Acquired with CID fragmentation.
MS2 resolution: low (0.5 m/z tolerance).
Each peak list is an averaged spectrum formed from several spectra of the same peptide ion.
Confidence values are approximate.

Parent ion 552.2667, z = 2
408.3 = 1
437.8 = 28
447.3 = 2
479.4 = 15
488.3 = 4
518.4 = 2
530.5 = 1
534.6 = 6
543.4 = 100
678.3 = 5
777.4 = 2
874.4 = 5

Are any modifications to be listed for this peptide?
Yes, it has carbamidomethylation on C6.

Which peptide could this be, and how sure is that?
AGTPVC[+57.0215]ATNGR (high, 99%)

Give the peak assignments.
408.3 -> b5-H2O; 437.8 -> y8++; 447.3 -> y4; 479.4 -> y9-H2O++; 488.3 -> y9++; 543.4 -> precursor-H2O++; 678.3 -> y6; 777.4 -> y7; 874.4 -> y8

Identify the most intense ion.
m/z 543.4: precursor-H2O++, the whole peptide after loss of water.

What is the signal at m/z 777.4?
That's y7 at m/z 777.4, in other words the last 7 residues (VCATNGR), charge 1+.

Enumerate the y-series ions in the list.
y4, y6, y7, y8 and y9.

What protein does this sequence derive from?
Complement factor I (Cfi, Q9WUW3), residues 73 to 83.